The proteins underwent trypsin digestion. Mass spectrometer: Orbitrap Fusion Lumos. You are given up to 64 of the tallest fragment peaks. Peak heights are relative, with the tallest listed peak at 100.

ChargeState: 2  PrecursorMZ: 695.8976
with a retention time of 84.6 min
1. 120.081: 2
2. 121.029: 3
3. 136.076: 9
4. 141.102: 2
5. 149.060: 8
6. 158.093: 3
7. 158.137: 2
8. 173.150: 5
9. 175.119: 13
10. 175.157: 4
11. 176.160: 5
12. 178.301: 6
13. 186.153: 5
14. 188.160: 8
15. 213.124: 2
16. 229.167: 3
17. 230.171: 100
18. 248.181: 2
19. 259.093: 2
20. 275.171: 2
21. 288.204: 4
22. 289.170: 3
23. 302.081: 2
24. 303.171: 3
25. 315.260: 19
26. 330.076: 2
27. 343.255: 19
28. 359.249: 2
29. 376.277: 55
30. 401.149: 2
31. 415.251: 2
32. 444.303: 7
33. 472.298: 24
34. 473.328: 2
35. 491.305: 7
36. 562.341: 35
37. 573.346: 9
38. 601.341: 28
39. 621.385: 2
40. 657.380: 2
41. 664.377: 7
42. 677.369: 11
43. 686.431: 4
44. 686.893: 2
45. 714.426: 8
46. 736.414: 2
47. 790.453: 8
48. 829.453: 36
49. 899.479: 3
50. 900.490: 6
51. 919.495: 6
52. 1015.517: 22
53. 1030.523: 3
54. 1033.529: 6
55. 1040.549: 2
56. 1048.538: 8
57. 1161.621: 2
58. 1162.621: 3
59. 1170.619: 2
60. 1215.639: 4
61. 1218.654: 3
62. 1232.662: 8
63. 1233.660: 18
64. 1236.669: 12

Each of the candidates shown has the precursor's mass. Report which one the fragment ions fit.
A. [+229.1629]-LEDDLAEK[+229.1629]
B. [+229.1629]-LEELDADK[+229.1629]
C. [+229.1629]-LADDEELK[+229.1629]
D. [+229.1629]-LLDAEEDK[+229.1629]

Result: B, [+229.1629]-LEELDADK[+229.1629]. Matches (b and y ions) = 6 for A, 14 for B, 4 for C and 6 for D.

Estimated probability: 99%
Peak labels: 230.171 = tag ion | 376.277 = y1 | 829.453 = b5 | 562.341 = y3 | 601.341 = b3 | 472.298 = b2 | 1015.517 = b7 | 315.260 = a1 | 343.255 = b1 | 677.369 = y4 | 573.346 = a3 | 714.426 = b4 | 790.453 = y5 | 1048.538 = y7 | 491.305 = y2 | 444.303 = a2 | 900.490 = b6 | 919.495 = y6 | 686.431 = a4 | 1030.523 = y7-18 | 259.093 = internal-EE | 359.249 = y1-17 | 686.893 = prec-18^2+